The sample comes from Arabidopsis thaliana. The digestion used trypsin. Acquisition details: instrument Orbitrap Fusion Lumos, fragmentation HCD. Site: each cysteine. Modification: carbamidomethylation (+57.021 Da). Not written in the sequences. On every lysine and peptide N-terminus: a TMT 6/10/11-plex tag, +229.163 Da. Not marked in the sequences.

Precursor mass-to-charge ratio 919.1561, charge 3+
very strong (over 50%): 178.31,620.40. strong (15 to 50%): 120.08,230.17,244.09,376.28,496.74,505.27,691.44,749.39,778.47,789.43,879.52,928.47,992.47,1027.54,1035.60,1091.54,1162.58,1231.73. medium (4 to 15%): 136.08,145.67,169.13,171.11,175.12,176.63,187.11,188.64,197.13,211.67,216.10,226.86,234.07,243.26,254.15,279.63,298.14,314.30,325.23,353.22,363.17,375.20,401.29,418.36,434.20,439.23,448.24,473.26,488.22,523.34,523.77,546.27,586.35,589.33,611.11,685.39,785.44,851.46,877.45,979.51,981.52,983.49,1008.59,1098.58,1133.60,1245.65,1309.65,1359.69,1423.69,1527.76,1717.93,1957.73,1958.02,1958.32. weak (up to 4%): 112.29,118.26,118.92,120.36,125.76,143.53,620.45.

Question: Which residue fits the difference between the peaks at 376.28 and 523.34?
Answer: The separation is 147.06, consistent with phenylalanine (F) at residue mass 147.07.

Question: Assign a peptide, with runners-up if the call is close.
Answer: M(ox)AGPFQDVAFNTPVGVTSAPFK, 0.99

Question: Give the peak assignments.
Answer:
120.08 imm(F)
169.13 internal-PV-28
171.11 internal-VA
188.64 y1^2
197.13 internal-PV
216.10 internal-NT
230.17 intact tag
244.09 internal-QD
254.15 internal-PVG
353.22 internal-PVGV
363.17 internal-FNT
376.28 y1
434.20 internal-AFNT
448.24 b2
505.27 b3
523.34 y2
620.40 y3
685.39 b5-64
691.44 y4
749.39 b5
778.47 y5
877.45 b6
879.52 y6
928.47 b7-64
992.47 b7
1027.54 b8-64
1035.60 y8
1091.54 b8
1098.58 b9-64
1162.58 b9
1231.73 y10
1245.65 b10-64
1309.65 b10
1359.69 b11-64
1423.69 b11

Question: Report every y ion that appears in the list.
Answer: y1, y2, y3, y4, y5, y6, y8 and y10.

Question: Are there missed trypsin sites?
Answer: No site was missed.

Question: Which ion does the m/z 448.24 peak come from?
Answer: At m/z 448.24: b2, corresponding to the first 2 residues (MA), charge 1+.